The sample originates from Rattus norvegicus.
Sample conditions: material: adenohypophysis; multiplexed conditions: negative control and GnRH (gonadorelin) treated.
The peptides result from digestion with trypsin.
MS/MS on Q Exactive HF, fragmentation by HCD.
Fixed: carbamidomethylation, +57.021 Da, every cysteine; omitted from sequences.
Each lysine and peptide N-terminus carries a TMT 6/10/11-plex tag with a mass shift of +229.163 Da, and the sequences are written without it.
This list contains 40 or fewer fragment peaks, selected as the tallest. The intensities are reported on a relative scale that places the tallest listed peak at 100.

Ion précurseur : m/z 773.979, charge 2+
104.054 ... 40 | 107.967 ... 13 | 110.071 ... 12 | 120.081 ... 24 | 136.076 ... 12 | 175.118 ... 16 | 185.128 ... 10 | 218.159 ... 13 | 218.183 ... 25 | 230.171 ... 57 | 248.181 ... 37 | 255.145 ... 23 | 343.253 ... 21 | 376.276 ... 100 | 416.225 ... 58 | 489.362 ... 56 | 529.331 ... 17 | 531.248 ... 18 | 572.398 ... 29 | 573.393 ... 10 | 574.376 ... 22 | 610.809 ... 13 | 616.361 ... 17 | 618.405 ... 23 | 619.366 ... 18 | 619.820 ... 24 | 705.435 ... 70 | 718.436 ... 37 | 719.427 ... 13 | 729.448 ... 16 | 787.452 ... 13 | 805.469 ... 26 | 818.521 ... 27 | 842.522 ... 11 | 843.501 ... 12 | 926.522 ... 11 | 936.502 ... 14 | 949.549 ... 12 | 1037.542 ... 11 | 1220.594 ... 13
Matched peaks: {"imm. M": 104.054, "tag ion": 230.171, "b1+": 343.253, "y1+": 376.276, "b2+": 529.331, "y3+": 574.376, "b3+": 616.361, "b4+": 729.448, "b5+": 842.522}
Possible sequences: {"LWSLLMPTK": "firm"}
Elemental formula: C68[13C]8H125N13[15N]2O16S; Calculated monoisotopic mass: 1545.9359 Da; Explained intensity: 30%; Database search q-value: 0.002; Organism: Rattus norvegicus; Precursor neutral mass: 1545.943 Da; Stretches of unproven order: P7-T8